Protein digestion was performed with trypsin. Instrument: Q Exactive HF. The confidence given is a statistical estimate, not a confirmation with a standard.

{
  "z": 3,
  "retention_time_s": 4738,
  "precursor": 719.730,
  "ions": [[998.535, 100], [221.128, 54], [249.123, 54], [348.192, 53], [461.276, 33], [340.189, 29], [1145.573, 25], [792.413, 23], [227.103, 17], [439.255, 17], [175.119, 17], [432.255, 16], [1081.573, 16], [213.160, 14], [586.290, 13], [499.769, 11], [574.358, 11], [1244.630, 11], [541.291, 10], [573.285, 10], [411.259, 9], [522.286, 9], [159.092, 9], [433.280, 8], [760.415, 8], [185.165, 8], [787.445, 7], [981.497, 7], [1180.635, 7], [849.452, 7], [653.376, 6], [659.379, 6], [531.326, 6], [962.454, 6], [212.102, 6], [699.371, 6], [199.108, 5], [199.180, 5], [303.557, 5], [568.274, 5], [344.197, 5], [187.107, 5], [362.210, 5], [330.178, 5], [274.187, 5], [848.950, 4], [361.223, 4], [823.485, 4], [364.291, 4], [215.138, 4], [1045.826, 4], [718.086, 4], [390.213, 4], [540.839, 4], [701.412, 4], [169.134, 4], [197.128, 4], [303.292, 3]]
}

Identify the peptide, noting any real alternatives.
1. TFVIIPELVM(ox)PNQQVASVR (secure, 99%)

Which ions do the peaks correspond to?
{"175.12": "y_1", "185.17": "internal-VI-CO", "187.11": "internal-SV", "199.11": "internal-PE-CO", "212.10": "internal-PN", "213.16": "internal-VI", "221.13": "a_2", "227.10": "internal-PE", "249.12": "b_2", "274.19": "y_2", "330.18": "b_3-H2O", "340.19": "internal-IPE", "344.20": "y_3-NH3", "348.19": "b_3", "361.22": "y_3", "432.26": "y_4", "433.28": "a_4", "439.26": "internal-PELV", "461.28": "b_4", "499.77": "y_9++", "531.33": "y_5", "541.29": "y_10-CH4SO++", "573.29": "y_10++", "574.36": "b_5", "586.29": "internal-PELVM(ox)", "659.38": "y_6", "760.42": "y_14-CH4SO++", "787.45": "y_7", "792.41": "y_14++", "848.95": "y_15++", "849.45": "y_15++ 13C", "981.50": "y_9-NH3", "998.54": "y_9", "1081.57": "y_10-CH4SO", "1145.57": "y_10", "1180.64": "y_11-CH4SO", "1244.63": "y_11"}

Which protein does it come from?
Cadherin related family member 2 (CDHR2, A0ABI0NJ88), residues 1014 to 1032.